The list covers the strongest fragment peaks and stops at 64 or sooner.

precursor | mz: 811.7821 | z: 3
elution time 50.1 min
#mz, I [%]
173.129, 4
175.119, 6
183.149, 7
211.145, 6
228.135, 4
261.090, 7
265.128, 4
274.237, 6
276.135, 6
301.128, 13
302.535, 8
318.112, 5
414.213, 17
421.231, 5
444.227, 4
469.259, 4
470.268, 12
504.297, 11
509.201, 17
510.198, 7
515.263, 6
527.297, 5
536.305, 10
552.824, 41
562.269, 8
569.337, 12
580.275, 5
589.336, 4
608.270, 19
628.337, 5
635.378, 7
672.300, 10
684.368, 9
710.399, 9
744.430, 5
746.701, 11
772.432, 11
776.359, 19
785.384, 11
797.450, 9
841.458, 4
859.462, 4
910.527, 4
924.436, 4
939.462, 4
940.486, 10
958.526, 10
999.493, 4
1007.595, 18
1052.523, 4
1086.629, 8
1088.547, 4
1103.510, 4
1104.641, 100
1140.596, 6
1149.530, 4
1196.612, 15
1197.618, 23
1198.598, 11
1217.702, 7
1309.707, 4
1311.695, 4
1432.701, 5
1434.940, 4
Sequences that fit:
1. SAMEGLTIWNLLPPLIDVHSVK	probable
Chemical formula: C112H181N27O31S
Calculated mass: 2432.3138 Da
Matched intensity: 57%
Cleavages seen: 9 of 21
Measured neutral mass: 2432.324 Da
Order not shown by the fragments: S1-N10, H19-K22
Identified fragments:
- 470.268: y4
- 569.337: y5
- 684.368: y6
- 797.450: y7
- 910.527: y8
- 1007.595: y9
- 504.297: y9(2+)
- 1104.641: y10
- 552.824: y10(2+)
- 1217.702: y11
- 1103.510: b10
- 1086.629: y10-18
- 672.300: b7-18
- 785.384: b8-18
- 1198.598: b11-18
- 1311.695: b12-18
- 183.149: internal LP-28
- 211.145: internal LP
- 228.135: internal NL
- 261.090: internal ME
- 301.128: internal WN
- 318.112: internal MEG
- 414.213: internal IWN
- 515.263: internal TIWN
- 527.297: internal IWNL
- 536.305: internal PPLID
- 635.378: internal PPLIDV

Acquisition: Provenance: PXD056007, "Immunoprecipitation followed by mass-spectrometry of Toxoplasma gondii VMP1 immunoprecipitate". The biological material was derived from Toxoplasma gondii RH. Conditions of this sample: strain: RH TIR1; material: tachyzoites grown in human foreskin fibroblasts; genotype: parental (RHTIR1); treatment: no auxin (IAA); time: 48 h post-infection; extract: anti-HA immunoprecipitate. The digest was prepared with trypsin. MS instrument: Q Exactive HF | fragmentation: HCD.